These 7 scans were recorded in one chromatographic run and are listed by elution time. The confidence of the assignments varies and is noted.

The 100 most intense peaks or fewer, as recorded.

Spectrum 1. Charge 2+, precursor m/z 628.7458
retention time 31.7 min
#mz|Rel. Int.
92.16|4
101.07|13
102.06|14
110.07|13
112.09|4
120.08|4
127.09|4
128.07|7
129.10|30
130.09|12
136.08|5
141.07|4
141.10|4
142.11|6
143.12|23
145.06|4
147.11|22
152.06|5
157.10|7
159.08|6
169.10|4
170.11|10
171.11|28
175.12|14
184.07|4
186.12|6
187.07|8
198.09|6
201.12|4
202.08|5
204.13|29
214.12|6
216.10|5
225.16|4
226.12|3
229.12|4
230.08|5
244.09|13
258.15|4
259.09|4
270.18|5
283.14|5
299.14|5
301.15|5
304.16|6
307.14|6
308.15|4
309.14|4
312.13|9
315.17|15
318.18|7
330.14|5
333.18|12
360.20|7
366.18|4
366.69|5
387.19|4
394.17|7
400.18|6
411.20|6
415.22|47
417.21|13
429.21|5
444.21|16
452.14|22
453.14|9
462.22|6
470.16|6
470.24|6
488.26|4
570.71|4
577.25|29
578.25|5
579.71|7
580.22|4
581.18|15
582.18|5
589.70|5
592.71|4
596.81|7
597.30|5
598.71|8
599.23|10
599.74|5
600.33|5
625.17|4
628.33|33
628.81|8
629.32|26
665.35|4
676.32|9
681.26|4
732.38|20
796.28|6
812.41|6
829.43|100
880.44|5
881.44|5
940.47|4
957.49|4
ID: VAVEEVDEEGK and an iron(III) ion in place of three protons (+52.911 Da), position not fixed by the fragments
Estimated probability: 0.90
Could also be: none
Labelled peaks: 102.06 (imm E) | 129.10 (y1-18) | 130.09 (y1-17) | 143.12 (a2) | 147.11 (y1) | 171.11 (b2) | 186.12 (y2-18) | 204.13 (y2) | 270.18 (b3) | 315.17 (y3-18) | 333.18 (y3) | 444.21 (y4-18) | 452.14 (b4) | 453.14 (b4 iso1) | 462.22 (y4) | 577.25 (y5) | 578.25 (y5 iso1) | 581.18 (b5) | 582.18 (b5 iso1) | 676.32 (y6)

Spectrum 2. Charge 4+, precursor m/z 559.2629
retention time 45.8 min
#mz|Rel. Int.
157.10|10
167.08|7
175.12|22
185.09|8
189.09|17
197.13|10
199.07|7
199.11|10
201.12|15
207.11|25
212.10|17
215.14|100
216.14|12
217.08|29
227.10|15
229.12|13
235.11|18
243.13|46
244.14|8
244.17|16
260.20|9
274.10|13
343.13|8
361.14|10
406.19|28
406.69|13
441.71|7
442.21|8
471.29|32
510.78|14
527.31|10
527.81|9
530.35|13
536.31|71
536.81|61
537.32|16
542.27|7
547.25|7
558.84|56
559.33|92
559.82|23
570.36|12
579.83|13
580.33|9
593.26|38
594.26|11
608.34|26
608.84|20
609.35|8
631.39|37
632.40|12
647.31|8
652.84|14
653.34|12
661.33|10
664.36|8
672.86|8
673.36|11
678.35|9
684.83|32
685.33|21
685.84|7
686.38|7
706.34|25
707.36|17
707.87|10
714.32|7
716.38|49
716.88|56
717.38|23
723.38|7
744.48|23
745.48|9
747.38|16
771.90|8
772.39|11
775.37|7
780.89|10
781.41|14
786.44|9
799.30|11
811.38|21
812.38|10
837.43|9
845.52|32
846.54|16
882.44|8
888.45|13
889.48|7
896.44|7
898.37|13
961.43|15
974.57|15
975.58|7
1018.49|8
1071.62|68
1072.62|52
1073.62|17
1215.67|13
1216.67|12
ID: [Carbamidomethyl]-KYEDIC[Carbamidomethyl]PSTHNM[Oxidation]DVPNIK
Estimated probability: 0.35
Could also be: none
Labelled peaks: 260.20 (y2) | 471.29 (y4) | 542.27 (y9^2) | 570.36 (y5) | 593.26 (b4) | 594.26 (b4 iso1) | 652.84 (y12-64^2) | 653.34 (y12-64^2 iso1) | 678.35 (a5) | 684.83 (y12^2) | 685.33 (y12^2 iso1) | 685.84 (y12^2 iso2) | 706.34 (b5)

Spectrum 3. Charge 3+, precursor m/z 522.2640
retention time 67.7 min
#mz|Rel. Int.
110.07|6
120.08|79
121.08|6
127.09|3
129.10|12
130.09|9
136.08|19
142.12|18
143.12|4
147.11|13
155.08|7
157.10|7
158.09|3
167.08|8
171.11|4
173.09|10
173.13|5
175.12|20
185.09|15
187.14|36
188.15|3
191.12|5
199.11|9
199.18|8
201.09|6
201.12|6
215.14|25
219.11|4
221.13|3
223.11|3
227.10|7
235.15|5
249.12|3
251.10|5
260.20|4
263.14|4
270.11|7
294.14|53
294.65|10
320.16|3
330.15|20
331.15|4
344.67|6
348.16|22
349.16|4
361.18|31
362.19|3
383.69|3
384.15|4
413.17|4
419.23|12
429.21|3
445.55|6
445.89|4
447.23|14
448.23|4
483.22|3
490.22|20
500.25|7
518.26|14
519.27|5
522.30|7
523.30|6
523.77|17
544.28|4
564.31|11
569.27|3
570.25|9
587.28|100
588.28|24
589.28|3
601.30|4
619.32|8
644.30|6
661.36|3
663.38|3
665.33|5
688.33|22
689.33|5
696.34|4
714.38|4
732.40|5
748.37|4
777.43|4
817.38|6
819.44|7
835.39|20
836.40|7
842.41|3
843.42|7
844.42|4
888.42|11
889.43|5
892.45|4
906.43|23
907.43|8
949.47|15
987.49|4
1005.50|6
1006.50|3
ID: HPAKRLGC[Carbamidomethyl]GPEGER isolated at M+1
Estimated probability: 0.80
Could also be: none
Labelled peaks: 110.07 (imm H) | 158.09 (y1-17) | 175.12 (y1) | 294.14 (y5^2) | 294.65 (y5^2 iso1) | 361.18 (y3) | 362.19 (y3 iso1) | 413.17 (PEGE internal) | 569.27 (y5-18) | 570.25 (y5-17) | 587.28 (y5) | 588.28 (y5 iso1) | 589.28 (y5 iso2) | 644.30 (y6) | 665.33 (y12^2)

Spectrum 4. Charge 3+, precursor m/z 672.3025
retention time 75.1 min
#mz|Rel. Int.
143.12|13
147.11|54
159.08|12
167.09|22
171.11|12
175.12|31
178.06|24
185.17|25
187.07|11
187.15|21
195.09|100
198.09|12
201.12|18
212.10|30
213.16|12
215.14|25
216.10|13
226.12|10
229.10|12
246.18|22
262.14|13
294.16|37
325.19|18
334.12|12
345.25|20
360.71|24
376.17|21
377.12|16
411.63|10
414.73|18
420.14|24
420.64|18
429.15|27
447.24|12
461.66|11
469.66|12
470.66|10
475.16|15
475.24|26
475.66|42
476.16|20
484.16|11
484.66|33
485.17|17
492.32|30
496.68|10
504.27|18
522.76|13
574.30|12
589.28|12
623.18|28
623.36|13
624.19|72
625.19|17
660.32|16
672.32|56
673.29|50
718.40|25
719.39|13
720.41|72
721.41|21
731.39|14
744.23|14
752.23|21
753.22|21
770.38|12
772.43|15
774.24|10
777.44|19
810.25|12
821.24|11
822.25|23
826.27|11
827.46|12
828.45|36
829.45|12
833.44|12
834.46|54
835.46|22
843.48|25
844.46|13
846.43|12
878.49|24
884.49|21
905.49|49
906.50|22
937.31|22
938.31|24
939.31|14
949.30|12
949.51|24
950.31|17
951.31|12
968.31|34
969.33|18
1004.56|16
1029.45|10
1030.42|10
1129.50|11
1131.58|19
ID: GHVFEESQVAGTPMFVVK + an iron(III) ion in place of three protons (+52.911 Da) (site open)
Estimated probability: 0.90
Could also be: none
Labelled peaks: 147.11 (y1) | 167.09 (a2) | 195.09 (b2) | 246.18 (y2) | 294.16 (b3) | 345.25 (y3) | 360.71 (y6^2) | 376.17 (PMF internal) | 475.16 (b8-18^2) | 475.24 (PMFV internal) | 484.16 (b8^2) | 492.32 (y4) | 574.30 (PMFVV internal) | 623.18 (b5) | 623.36 (y5) | 720.41 (y6) | 721.41 (y6 iso1) | 752.23 (b6) | 821.24 (b7-18) | 878.49 (y8) | 949.30 (b8-18) | 949.51 (y9)

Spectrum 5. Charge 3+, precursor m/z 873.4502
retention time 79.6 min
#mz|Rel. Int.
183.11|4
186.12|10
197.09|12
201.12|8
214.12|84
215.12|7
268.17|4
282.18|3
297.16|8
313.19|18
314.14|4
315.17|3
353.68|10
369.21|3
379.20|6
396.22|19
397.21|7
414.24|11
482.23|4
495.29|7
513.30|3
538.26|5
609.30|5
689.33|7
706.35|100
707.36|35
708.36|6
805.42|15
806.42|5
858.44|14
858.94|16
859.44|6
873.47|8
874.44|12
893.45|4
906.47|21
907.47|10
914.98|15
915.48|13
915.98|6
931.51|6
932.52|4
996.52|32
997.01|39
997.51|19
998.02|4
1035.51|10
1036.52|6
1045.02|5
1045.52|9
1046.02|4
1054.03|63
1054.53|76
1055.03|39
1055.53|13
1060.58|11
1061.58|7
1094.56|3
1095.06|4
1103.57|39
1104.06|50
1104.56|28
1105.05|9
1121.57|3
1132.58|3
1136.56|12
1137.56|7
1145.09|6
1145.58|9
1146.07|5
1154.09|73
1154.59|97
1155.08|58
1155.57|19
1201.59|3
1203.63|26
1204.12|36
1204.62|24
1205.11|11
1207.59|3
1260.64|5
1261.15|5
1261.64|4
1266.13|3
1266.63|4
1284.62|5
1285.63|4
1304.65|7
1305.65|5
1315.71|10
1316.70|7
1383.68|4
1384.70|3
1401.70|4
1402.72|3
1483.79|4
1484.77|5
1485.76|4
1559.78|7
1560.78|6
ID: unidentified

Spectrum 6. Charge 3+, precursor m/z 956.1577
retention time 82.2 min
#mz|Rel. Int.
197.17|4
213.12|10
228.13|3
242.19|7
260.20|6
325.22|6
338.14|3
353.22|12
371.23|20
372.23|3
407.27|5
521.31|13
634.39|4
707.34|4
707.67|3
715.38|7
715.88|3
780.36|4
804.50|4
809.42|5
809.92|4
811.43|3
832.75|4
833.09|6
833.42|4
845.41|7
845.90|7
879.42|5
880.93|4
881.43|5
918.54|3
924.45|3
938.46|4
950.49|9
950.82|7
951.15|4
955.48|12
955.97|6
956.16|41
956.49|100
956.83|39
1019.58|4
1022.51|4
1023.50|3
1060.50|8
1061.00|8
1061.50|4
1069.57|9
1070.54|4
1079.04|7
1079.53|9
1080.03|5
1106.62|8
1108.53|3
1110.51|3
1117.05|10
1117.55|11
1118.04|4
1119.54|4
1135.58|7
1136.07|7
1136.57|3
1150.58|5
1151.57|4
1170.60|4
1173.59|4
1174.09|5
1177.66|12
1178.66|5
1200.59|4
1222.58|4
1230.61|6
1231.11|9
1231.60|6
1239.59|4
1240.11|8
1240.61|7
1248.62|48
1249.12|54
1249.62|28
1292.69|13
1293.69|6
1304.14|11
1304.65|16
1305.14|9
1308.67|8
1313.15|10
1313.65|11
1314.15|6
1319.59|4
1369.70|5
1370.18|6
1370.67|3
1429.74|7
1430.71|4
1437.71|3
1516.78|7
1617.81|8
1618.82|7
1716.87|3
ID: KIEPELD[Dehydrated]GSAQVTSHDASTNGLINFIK
Estimated probability: 0.65
Could also be: KIEPELDGS[Dehydrated]AQVTSHDASTNGLINFIK, 0.20
Labelled peaks (top candidate): 228.13 (QV internal) | 242.19 (b2) | 260.20 (y2) | 353.22 (b3-18) | 371.23 (b3) | 372.23 (b3 iso1) | 407.27 (y3) | 521.31 (y4) | 634.39 (y5) | 715.38 (y13^2) | 715.88 (y13^2 iso1) | 804.50 (y7) | 809.42 (y15^2) | 809.92 (y15^2 iso1) | 832.75 (y24^3) | 833.09 (y24^3 iso1) | 833.42 (y24^3 iso2) | 845.41 (b16^2) | 880.93 (b17^2) | 881.43 (b17^2 iso1) | 918.54 (y8) | 924.45 (b18^2) | 950.49 (p-17^3) | 950.82 (p-17^3 iso1) | 951.15 (p-17^3 iso2) | 956.16 (p^3) | 956.49 (p^3 iso1) | 956.83 (p^3 iso2) | 1019.58 (y9) | 1022.51 (b10) | 1060.50 (b21^2) | 1061.00 (b21^2 iso1) | 1061.50 (b21^2 iso2) | 1079.04 (y21^2) | 1106.62 (y10) | 1108.53 (b22-17^2) | 1117.05 (b22^2) | 1117.55 (b22^2 iso1) | 1135.58 (y22^2) | 1150.58 (b11) | 1173.59 (b23^2) | 1174.09 (b23^2 iso1) | 1177.66 (y11) | 1178.66 (y11 iso1) | 1230.61 (b24^2) | 1231.11 (b24^2 iso1) | 1239.59 (y24-18^2) | 1240.11 (y24-17^2) | 1240.61 (y24-17^2 iso1) | 1248.62 (y24^2) | 1249.12 (y24^2 iso1) | 1249.62 (y24^2 iso2) | 1292.69 (y12) | 1293.69 (y12 iso1) | 1304.14 (b25^2) | 1304.65 (b25^2 iso1) | 1305.14 (b25^2 iso2) | 1313.15 (y25^2) | 1313.65 (y25^2 iso1) | 1314.15 (y25^2 iso2) | 1369.70 (y26^2) | 1429.74 (y13) | 1437.71 (b14) | 1516.78 (y14) | 1617.81 (y15) | 1618.82 (y15 iso1) | 1716.87 (y16)

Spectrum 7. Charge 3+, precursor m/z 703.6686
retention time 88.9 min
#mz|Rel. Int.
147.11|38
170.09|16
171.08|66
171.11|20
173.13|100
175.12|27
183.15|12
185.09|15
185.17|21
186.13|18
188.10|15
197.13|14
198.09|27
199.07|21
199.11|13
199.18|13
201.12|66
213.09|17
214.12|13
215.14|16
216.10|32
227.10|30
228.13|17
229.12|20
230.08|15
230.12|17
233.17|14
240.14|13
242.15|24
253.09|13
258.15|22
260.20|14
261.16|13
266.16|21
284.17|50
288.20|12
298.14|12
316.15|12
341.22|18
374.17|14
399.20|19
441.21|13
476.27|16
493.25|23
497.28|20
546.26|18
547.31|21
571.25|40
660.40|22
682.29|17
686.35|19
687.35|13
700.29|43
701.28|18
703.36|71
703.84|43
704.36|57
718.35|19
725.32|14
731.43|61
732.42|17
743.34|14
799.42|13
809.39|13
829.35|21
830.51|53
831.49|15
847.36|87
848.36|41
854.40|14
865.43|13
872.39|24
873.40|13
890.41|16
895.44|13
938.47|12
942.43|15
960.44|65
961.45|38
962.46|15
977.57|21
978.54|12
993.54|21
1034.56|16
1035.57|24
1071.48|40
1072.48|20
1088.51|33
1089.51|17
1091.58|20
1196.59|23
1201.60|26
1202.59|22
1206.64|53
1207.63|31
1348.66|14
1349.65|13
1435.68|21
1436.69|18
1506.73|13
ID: [Carbamidomethyl]-GTTGTQASFLQLFEGDDHK
Estimated probability: 0.70
Could also be: none
Labelled peaks: 147.11 (y1) | 188.10 (a2) | 198.09 (b2-18) | 216.10 (b2) | 266.16 (y2-18) | 284.17 (y2) | 374.17 (b4) | 399.20 (y3) | 571.25 (y5) | 682.29 (y6-18) | 700.29 (y6) | 701.28 (y6 iso1) | 718.35 (y12^2) | 743.34 (b8-18) | 809.39 (y14-17^2) | 829.35 (y7-18) | 847.36 (y7) | 848.36 (y7 iso1) | 890.41 (b9-18) | 942.43 (y8-18) | 960.44 (y8) | 961.45 (y8 iso1) | 962.46 (y8 iso2) | 1071.48 (y9-17) | 1072.48 (y9-17 iso1) | 1088.51 (y9) | 1089.51 (y9 iso1) | 1201.60 (y10) | 1202.59 (y10 iso1) | 1348.66 (y11) | 1349.65 (y11 iso1) | 1435.68 (y12) | 1436.69 (y12 iso1) | 1506.73 (y13)

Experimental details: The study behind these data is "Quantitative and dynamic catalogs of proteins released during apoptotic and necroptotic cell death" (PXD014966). The sample is from Homo sapiens. Sample conditions: time: 7 h; method: label-free. Digestion was done with trypsin. Note that fragmentation was by HCD.